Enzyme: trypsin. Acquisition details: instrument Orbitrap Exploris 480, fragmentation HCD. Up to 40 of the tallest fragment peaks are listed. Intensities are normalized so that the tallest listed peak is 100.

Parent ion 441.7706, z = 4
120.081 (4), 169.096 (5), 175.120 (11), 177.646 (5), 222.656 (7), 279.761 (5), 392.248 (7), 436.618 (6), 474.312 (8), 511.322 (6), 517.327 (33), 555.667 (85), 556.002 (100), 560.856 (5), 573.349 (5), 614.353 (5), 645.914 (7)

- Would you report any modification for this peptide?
  No modification to report.

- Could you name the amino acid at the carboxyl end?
  Arginine, written R.

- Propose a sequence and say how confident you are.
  {"VDELGRVVLPIELRR": "almost certain, 99%"}

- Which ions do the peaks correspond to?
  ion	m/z
y1+	175.120
y3++	222.656
y6++	392.248
y11+++	436.618
y12+++	474.312
y13+++	517.327
y14+++	555.667
y14+++ iso1	556.002
y4+	573.349
y11-NH3++	645.914

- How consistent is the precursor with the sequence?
  Compared with the calculated m/z (441.7677), the error amounts to +6.5 ppm.

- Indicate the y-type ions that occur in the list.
  y1, y3, y4, y6, y11, y12, y13 and y14.

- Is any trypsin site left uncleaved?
  Total missed: 2 (after R6 and R14).

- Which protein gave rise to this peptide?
  Antidote-toxin recognition MazE (DEACI_0504, A0A8S0X385), residues 10 to 24.